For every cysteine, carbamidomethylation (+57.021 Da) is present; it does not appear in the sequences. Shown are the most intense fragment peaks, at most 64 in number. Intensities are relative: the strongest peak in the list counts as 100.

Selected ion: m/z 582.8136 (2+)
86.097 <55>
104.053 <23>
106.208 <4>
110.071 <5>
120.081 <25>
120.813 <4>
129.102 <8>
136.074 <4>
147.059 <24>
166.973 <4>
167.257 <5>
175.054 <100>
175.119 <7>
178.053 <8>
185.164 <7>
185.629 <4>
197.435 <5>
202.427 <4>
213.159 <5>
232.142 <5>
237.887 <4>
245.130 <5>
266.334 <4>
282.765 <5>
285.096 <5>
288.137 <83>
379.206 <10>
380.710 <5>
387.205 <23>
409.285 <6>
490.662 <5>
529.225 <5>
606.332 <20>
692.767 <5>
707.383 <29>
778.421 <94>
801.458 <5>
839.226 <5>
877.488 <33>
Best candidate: (carb)-MLVATNLFGR, 0.90
Formula: C51H85N15O14S
Calculated mass: 1163.6121 Da
Precursor mass error: +0.5 ppm
From protein: RNA helicase (NEMVEDRAFT_v1g236766, A7RYW1)
Order taken from the database: N6-L7
Annotation: b1 = 175.054, y7 = 778.421, b2 = 288.137, imm. L/I = 86.097, y8 = 877.488, y6 = 707.383, imm. F = 120.081, a1 = 147.059, imm. M = 104.053, b3 = 387.205, y5 = 606.332, y3 = 379.206, internal-LV-CO = 185.164, y1 = 175.119, y2 = 232.142, y7-H2O^2 = 380.710, internal-LV = 213.159

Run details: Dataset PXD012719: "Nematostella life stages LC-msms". Sample species: Nematostella vectensis. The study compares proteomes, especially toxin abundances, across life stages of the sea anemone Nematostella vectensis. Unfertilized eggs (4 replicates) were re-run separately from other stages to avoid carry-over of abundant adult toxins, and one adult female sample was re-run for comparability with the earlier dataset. Peptides were generated by digestion with trypsin. Spectra were acquired on Q Exactive. Where isotope peaks gave a fragment's charge, it was converted to its singly charged m/z.